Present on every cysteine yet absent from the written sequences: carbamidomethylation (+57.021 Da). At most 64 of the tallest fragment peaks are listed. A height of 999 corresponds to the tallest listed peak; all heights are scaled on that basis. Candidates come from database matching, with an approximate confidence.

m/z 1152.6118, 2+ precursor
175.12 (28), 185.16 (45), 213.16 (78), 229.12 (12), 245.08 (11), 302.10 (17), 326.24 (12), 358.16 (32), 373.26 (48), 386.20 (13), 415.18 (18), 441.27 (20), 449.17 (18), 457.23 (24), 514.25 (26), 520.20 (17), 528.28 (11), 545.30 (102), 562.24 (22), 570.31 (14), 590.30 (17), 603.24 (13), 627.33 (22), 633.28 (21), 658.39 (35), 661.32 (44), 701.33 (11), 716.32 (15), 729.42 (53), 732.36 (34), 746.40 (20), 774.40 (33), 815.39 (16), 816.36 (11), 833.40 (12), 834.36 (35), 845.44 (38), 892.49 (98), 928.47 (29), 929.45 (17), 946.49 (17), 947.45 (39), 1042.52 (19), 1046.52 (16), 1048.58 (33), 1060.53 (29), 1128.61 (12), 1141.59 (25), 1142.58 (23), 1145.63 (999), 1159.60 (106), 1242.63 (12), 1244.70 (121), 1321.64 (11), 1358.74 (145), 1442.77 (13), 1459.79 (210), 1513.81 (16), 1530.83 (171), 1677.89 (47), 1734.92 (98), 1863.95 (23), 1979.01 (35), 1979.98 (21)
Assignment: IVIDEGFATNVPGVYAIGDVVR
Assignment confidence: 0.99
PTMs: none
Molecular formula: C105H166N26O32
Precursor error: -3.1 ppm
Cleavages seen: 17 of 21
Observed mass: 2303.209 Da
Fragment annotation:
175.12 28 y1
185.16 45 a2
213.16 78 b2
229.12 12 ID internal
245.08 11 DE internal
302.10 17 DEG internal
326.24 12 b3
358.16 32 IDE internal
373.26 48 y3
386.20 13 ATNV internal
415.18 18 IDEG internal
441.27 20 b4
449.17 18 DEGF internal
457.23 24 VIDE internal
514.25 26 unknown
520.20 17 unknown
528.28 11 y5-NH3
545.30 102 y5
562.24 22 unknown
570.31 14 b5
590.30 17 unknown
603.24 13 unknown
627.33 22 b6
633.28 21 unknown
658.39 35 y6
661.32 44 unknown
701.33 11 unknown
716.32 15 unknown
729.42 53 y7
732.36 34 unknown
746.40 20 unknown
774.40 33 b7
815.39 16 unknown
816.36 11 unknown
833.40 12 unknown
834.36 35 unknown
845.44 38 b8
892.49 98 y8
928.47 29 b9-H2O
929.45 17 unknown
946.49 17 b9
947.45 39 unknown
1042.52 19 b10-H2O
1046.52 16 unknown
1048.58 33 y10
1060.53 29 b10
1128.61 12 y11-NH3
1141.59 25 b11-H2O
1142.58 23 b11-NH3
1145.63 999 y11
1159.60 106 b11
1242.63 12 unknown
1244.70 121 y12
1321.64 11 unknown
1358.74 145 y13
1442.77 13 y14-NH3
1459.79 210 y14
1513.81 16 y15-NH3
1530.83 171 y15
1677.89 47 y16
1734.92 98 y17
1863.95 23 y18
1979.01 35 unknown
1979.98 21 unknown

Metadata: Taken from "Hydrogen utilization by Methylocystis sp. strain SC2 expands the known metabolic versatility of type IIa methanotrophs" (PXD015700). Sampled organism(s): Methylocystis hydrogenophila. Conditions of this sample: strain: SC2; material: cells. Cleavage enzyme: trypsin. The instrument was Q Exactive.